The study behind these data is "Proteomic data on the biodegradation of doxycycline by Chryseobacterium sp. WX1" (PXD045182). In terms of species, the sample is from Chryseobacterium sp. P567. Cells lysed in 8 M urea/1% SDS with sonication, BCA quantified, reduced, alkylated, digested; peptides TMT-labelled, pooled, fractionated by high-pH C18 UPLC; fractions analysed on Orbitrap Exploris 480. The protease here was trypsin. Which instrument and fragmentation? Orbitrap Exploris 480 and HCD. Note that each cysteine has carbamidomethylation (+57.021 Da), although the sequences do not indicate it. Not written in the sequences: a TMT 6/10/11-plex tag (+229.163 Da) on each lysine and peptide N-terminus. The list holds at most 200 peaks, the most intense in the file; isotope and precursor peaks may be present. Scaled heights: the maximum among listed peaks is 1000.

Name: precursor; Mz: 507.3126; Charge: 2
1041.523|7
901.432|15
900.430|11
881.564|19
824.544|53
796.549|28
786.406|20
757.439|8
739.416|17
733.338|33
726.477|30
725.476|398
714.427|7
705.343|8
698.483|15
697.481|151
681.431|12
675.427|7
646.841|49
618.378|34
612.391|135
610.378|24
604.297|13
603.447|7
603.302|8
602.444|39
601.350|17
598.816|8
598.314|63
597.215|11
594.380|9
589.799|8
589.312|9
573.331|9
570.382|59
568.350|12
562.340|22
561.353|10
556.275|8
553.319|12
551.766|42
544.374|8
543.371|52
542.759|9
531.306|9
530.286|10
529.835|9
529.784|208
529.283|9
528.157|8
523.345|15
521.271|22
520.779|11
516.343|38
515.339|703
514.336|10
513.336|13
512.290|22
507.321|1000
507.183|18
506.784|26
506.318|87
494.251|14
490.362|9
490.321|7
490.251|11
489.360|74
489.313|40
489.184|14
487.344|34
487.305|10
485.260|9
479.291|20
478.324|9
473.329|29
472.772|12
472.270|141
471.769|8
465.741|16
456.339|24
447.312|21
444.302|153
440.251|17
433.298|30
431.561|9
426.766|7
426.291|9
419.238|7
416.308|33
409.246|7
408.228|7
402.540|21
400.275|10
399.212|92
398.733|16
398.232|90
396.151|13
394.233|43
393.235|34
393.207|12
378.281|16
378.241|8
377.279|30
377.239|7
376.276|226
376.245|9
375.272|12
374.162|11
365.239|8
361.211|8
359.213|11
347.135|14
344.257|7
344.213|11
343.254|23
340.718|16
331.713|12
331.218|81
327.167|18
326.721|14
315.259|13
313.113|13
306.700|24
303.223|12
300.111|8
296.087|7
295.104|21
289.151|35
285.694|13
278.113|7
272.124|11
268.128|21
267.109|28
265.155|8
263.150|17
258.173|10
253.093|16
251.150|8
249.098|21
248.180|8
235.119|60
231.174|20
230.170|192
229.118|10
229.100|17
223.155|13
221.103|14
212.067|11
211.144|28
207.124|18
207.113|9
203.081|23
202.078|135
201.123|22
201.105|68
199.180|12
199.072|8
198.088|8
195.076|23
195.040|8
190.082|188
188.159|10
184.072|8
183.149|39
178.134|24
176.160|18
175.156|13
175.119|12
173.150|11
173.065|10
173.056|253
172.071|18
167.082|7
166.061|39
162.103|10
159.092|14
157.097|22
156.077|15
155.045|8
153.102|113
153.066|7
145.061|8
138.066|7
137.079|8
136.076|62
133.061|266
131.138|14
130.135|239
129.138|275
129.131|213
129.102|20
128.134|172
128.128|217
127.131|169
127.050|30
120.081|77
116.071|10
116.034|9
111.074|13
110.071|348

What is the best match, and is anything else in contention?
TLAPIVGN
Conf.: near certain

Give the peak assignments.
133.061  y1
190.082  y2
289.151  y3
331.218  b1
444.302  b2
515.339  b3
612.391  b4
725.476  b5
824.544  b6
881.564  b7
116.034  y1-NH3
172.071  y2-H2O
173.056  y2-NH3
272.124  y3-NH3
426.291  b2-H2O
594.380  b4-H2O
303.223  a1
416.308  a2
487.344  a3
697.481  a5
796.549  a6
230.170  tag ion
127.131  reporter ion
128.128  reporter ion
128.134  reporter ion
129.131  reporter ion
129.138  reporter ion
130.135  reporter ion
131.138  reporter ion
231.174  tag ion+i
516.343  b3+i
698.483  a5+i
726.477  b5+i

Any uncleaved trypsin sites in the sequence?
None.

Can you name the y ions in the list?
y1, y2 and y3.

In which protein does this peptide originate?
Alanine racemase (EG352_14950, A0AAD1DVN1, Chryseobacterium indologenes), residues 748 to 755; the same sequence is also encoded elsewhere (other genes: 1).